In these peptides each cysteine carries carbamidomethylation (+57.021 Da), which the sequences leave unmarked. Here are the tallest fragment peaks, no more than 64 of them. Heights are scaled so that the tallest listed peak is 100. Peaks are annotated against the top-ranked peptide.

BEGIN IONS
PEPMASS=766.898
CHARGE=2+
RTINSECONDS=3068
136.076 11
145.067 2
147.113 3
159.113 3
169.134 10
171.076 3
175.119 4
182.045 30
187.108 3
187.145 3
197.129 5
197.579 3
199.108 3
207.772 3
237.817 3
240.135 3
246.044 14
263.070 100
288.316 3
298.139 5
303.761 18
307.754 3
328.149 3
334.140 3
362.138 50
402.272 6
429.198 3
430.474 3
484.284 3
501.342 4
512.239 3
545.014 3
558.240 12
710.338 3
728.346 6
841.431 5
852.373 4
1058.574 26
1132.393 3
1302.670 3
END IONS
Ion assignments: y1 (147.113); internal PT (199.108); b2 (263.070); b3-CH4SO (298.139); internal PTE (328.149); a3 (334.140); b3 (362.138); y4 (402.272); internal PTET (429.198); y5 (501.342); internal PTETE (558.240); y10 (1058.574)
Ranking:
- DM[Oxidation]VLPTETEVALAK (90%)
Mods: oxidation on M2; Share of listed intensity explained: 58%; Bond coverage: 6 of 13; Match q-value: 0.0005; Source protein: Microtubule-associated protein (MAP4, A0A3Q2LJQ0); Organism: Equus caballus; Neutral mass: 1531.781 Da

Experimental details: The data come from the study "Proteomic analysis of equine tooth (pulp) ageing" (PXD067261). The specimen is from Equus caballus. Proteins were proteolysed with trypsin. Instrument = Q Exactive HF.